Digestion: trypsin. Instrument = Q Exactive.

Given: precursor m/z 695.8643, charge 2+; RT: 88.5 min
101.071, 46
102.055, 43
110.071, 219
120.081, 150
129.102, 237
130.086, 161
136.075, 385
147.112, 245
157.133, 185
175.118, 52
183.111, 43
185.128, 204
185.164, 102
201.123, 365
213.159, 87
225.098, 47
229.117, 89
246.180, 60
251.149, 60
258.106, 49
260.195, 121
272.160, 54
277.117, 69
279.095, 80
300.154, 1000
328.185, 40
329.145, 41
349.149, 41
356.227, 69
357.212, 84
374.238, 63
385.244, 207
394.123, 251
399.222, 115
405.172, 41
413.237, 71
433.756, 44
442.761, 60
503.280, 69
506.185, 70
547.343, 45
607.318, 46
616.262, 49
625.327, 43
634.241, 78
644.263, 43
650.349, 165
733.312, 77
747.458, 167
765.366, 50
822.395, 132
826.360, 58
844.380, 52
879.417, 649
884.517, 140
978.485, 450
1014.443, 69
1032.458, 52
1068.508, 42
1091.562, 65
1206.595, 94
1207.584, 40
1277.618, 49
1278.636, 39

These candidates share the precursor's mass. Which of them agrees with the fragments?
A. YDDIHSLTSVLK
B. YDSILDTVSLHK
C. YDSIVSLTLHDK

Option A. Match counts for b and y ions: 11 for A, 2 for B and 2 for C.

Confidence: 99%
Labelled peaks:
| m/z | ion |
|---|---|
| 110.071 | imm H |
| 129.102 | y1-H2O |
| 130.086 | y1-NH3 |
| 136.075 | imm Y |
| 147.112 | y1 |
| 260.195 | y2 |
| 279.095 | b2 |
| 394.123 | b3 |
| 433.756 | y8-H2O++ |
| 442.761 | y8++ |
| 547.343 | y5 |
| 644.263 | b5 |
| 747.458 | y7 |
| 844.380 | b7 |
| 884.517 | y8 |
| 1014.443 | b9-H2O |
| 1032.458 | b9 |